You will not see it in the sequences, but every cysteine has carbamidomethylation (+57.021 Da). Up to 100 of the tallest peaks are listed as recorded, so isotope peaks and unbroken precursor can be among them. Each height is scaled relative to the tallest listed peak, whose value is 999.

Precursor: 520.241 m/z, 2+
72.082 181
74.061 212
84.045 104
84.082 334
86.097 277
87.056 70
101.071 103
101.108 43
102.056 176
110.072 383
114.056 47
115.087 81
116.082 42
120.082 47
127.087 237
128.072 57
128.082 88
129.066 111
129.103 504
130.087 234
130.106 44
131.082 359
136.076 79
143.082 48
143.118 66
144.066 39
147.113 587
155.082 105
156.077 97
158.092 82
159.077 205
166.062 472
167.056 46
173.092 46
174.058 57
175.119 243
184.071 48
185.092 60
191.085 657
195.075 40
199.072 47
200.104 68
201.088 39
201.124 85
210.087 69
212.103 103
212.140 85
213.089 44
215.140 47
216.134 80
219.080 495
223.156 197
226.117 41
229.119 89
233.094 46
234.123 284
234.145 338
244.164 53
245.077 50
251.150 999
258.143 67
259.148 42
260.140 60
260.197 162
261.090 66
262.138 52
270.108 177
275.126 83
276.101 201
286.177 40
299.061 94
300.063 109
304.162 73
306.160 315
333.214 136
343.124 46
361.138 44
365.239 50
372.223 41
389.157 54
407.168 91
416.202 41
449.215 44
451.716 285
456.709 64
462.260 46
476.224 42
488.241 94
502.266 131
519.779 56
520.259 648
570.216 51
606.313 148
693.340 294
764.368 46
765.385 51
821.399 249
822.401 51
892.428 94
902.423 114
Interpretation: M(+15.99)AGASGSEVSK - 99%
PTMs: oxidation on M1
Elemental formula: C40H70N12O18S
Calculated monoisotopic mass: 1038.4652 Da
Intensity explained: 38%
Cleavages seen: 9 of 10
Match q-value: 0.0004
Organism: Caenorhabditis elegans
Neutral mass: 1038.467 Da
Peptide ends: one end was not made by the enzyme
Fragment assignments: 72.082 = imm V | 84.045 = imm E-H2O | 84.082 = imm K-NH3 | 101.108 = imm K | 102.056 = imm E | 129.103 = y1-H2O+ | 130.087 = y1-NH3+ | 130.106 = y1-H2O+ isotope | 147.113 = y1+ | 155.082 = b2-CH4SO+ | 191.085 = a2+ | 200.104 = internal AGA | 212.103 = b3-CH4SO+ | 216.134 = y2-H2O+ | 219.080 = b2+ | 234.145 = y2+ | 276.101 = b3+ | 333.214 = y3+ | 361.138 = internal SGSE | 462.260 = y4+ | 488.241 = prec-CH4SO++ | 606.313 = y6+ | 693.340 = y7+ | 764.368 = y8+ | 821.399 = y9+ | 822.401 = y9+ isotope | 892.428 = y10+

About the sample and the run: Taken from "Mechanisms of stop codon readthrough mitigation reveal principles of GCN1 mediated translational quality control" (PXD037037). Species listed for the study: Caenorhabditis elegans and Homo sapiens. Proteolytic enzyme: trypsin. Instrument and fragmentation method: Q Exactive HF, HCD.